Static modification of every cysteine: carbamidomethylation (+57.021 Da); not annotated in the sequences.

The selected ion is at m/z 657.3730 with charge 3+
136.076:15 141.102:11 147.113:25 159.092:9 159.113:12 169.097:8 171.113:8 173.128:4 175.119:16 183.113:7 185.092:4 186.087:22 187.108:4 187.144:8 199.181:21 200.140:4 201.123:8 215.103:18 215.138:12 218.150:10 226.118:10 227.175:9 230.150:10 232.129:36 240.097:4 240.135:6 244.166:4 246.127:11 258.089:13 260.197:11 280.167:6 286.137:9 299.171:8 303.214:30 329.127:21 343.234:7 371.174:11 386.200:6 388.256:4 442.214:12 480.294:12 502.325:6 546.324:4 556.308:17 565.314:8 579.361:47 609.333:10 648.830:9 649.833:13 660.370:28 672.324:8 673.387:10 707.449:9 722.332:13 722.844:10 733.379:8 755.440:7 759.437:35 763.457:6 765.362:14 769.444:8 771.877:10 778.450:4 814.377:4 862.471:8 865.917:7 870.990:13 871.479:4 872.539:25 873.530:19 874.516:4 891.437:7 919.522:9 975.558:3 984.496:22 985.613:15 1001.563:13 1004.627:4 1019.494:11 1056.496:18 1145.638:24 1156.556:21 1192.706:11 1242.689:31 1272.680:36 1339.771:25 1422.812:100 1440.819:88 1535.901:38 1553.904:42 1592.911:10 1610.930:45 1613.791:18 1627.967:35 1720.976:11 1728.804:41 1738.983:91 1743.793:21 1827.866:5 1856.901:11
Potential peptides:
- TKLHVKPSISTFTLGQVN	almost certain
Formula: C89H148N24O26; Mass error: -1.3 ppm; Backbone bonds with an ion: 13 of 17; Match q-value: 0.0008; Neutral mass: 1969.097 Da; Specificity: one end was not made by the enzyme; Stretches of unproven order: T1-K2, P7-I9, S10-T11
Peak labels:
  232.129 y2
  870.990 y16^2+
  230.150 b2
  343.234 b3
  480.294 b4
  579.361 b5
  707.449 b6
  1004.627 b9
  1192.706 b11
  1339.771 b12
  1440.819 b13
  1553.904 b14
  1610.930 b15
  1738.983 b16
  919.522 b17^2+
  215.103 y2-17
  862.471 y16-17^2+
  873.530 b8-18
  874.516 b8-17
  1422.812 b13-18
  1535.901 b14-18
  1592.911 b15-18
  1720.976 b16-18
  171.113 internal LG
  173.128 internal SI-28
  183.113 internal SI-18
  185.092 internal PS
  186.087 internal GQ
  187.144 internal TL-28
  201.123 internal SI
  215.138 internal TL
  299.171 internal LGQ

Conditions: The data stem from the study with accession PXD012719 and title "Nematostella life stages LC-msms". Organism(s): Nematostella vectensis. Protein cleavage by trypsin. Spectra were acquired on Q Exactive. Processing: isotope clusters collapsed and converted to charge 1; other peaks left as measured.